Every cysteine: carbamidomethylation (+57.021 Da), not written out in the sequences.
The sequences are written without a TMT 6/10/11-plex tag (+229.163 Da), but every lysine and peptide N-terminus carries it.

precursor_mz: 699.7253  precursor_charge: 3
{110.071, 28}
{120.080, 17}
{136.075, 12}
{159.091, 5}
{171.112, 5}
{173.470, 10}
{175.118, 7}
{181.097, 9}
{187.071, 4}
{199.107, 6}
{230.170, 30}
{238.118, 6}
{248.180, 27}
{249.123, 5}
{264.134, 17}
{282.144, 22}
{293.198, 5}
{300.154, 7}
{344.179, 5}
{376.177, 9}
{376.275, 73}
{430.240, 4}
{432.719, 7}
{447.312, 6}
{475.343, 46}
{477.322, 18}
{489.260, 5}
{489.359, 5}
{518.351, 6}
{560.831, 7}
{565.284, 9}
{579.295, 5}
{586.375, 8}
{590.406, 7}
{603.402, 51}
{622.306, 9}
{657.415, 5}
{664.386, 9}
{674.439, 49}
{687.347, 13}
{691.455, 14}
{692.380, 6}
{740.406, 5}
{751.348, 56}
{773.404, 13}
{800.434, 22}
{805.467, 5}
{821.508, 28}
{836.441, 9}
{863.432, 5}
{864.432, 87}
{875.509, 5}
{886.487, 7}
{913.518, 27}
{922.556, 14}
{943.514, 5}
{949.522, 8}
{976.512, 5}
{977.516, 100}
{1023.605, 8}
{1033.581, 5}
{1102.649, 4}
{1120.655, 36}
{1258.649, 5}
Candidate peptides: {"STM[Oxidation]GELLPTTFAQVK": "99%"}
Modifications: oxidation on M3
Explained intensity: 74%
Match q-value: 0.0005
Source protein: YAG7-like dimerisation domain-containing protein (CTHT_0006480, G0RYF2)
Residues: 238-252
Organism: Chaetomium thermophilum
Observed mass: 2096.154 Da
Order not shown by the fragments: S1-M3
Ions assigned:
{110.071, 28} (?)
{120.080, 17} (imm(F))
{136.075, 12} (?)
{159.091, 5} (?)
{171.112, 5} (PT-CO internal)
{173.470, 10} (?)
{175.118, 7} (?)
{181.097, 9} (PT-H2O internal)
{187.071, 4} (GE internal)
{199.107, 6} (PT internal)
{230.170, 30} (cleaved tag)
{238.118, 6} (?)
{248.180, 27} (?)
{249.123, 5} (TF internal)
{264.134, 17} (?)
{282.144, 22} (GEL-H2O internal)
{293.198, 5} (?)
{300.154, 7} (GEL internal)
{344.179, 5} (?)
{376.177, 9} (?)
{376.275, 73} (y1)
{430.240, 4} (?)
{432.719, 7} (?)
{447.312, 6} (?)
{475.343, 46} (y2)
{477.322, 18} (?)
{489.260, 5} (?)
{489.359, 5} (?)
{518.351, 6} (?)
{560.831, 7} (y8++)
{565.284, 9} (b3)
{579.295, 5} (?)
{586.375, 8} (y3-NH3)
{590.406, 7} (?)
{603.402, 51} (y3)
{622.306, 9} (b4)
{657.415, 5} (y4-NH3)
{664.386, 9} (?)
{674.439, 49} (y4)
{687.347, 13} (b5-CH4SO)
{691.455, 14} (?)
{692.380, 6} (?)
{740.406, 5} (?)
{751.348, 56} (b5)
{773.404, 13} (?)
{800.434, 22} (b6-CH4SO)
{805.467, 5} (?)
{821.508, 28} (y5)
{836.441, 9} (a6)
{863.432, 5} (?)
{864.432, 87} (b6)
{875.509, 5} (?)
{886.487, 7} (?)
{913.518, 27} (b7-CH4SO)
{922.556, 14} (y6)
{943.514, 5} (?)
{949.522, 8} (a7)
{976.512, 5} (?)
{977.516, 100} (b7)
{1023.605, 8} (y7)
{1033.581, 5} (?)
{1102.649, 4} (y8-H2O)
{1120.655, 36} (y8)
{1258.649, 5} (b10-H2O)

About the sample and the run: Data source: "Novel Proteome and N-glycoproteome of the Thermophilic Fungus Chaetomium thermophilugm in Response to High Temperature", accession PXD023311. The sample comes from Thermochaetoides thermophila. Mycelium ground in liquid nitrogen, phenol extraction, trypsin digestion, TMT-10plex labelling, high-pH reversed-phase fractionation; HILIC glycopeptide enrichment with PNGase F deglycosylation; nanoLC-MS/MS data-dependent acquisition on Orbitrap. Recorded for this sample: strain: CGMCC 3.17990; material: mycelium; medium: CCM medium; time: 3 days growth; temperature: 30, 50 and 55 °C mixed in one TMT set; fraction: 18. Enzyme: trypsin. Run on Q Exactive Plus, fragmented with HCD.